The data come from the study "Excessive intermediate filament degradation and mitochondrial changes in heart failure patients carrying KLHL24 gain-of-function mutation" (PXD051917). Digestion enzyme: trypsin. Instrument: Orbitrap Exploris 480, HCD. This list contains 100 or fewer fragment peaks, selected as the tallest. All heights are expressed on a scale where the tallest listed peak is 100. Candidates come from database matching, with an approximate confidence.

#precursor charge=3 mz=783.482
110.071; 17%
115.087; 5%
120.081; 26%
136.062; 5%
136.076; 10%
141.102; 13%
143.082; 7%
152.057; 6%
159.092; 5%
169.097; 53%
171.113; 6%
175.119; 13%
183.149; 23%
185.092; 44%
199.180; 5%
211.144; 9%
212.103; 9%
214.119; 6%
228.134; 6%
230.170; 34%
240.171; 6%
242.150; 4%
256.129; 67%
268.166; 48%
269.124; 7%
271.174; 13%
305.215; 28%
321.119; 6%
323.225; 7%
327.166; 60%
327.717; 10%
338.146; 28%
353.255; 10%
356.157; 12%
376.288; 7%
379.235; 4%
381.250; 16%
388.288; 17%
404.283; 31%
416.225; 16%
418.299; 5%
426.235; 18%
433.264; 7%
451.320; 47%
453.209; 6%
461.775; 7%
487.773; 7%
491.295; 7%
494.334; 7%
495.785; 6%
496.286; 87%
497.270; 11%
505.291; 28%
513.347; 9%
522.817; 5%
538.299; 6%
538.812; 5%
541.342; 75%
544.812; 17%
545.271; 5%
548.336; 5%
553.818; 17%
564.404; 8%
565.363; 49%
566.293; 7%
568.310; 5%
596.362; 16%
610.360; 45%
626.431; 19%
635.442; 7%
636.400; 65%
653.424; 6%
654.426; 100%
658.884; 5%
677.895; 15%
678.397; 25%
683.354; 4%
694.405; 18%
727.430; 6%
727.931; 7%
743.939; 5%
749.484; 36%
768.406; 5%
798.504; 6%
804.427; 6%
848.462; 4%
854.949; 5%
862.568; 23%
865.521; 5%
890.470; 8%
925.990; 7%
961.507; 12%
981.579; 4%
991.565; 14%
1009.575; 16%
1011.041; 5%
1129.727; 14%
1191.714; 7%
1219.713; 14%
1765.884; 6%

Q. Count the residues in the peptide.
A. It has 17 residues.

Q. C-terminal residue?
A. K, that is, lysine.

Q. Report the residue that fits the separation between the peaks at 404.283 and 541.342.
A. The gap is 137.059, which matches histidine (H), residue mass 137.059.

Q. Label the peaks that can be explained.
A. 451.320 -> y1 +K[TMTpro], 565.363 -> y2 +N, 636.400 -> y3 +A, 749.484 -> y4 +L, 862.568 -> y5 +L, 1129.727 -> y8 +PAV, 404.283 -> b1 +[TMTpro]-V, 541.342 -> b2 +H, 271.174 -> b2++, 654.426 -> b3 +L, 327.717 -> b3++, 865.521 -> b5 +PN, 433.264 -> b5++, 461.775 -> b6++ +G, 1009.575 -> b7 +S, 505.291 -> b7++, 553.818 -> b8++ +P, 1219.713 -> b9 +I, 610.360 -> b9++, 658.884 -> b10++ +P, 694.405 -> b11++ +A, 743.939 -> b12++ +V, 548.336 -> y2-NH3, 991.565 -> b7-H2O, 496.286 -> b7-H2O++, 544.812 -> b8-H2O++, 376.288 -> a1, 513.347 -> a2, 626.431 -> a3, 981.579 -> a7, 1191.714 -> a9, 141.102 -> PA-CO internal, 169.097 -> PA internal, 171.113 -> AV internal, 183.149 -> LP-CO internal, 185.092 -> SP internal, 211.144 -> LP internal, 212.103 -> PN internal, 268.166 -> PAV internal, 269.124 -> PNG internal, 356.157 -> PNGS internal, 379.235 -> PIPA internal, 381.250 -> IPAV internal, 453.209 -> PNGSP internal, 494.334 -> PAVLL internal, 566.293 -> PNGSPI internal, 110.071 -> immonium H, 305.215 -> intact tag

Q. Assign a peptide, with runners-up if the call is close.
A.
#1 [TMTpro]-VHLPNGSPIPAVLLANK[TMTpro] 0.99

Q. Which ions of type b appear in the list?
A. b1, b2, b3, b5, b6, b7, b8, b9, b10, b11 and b12.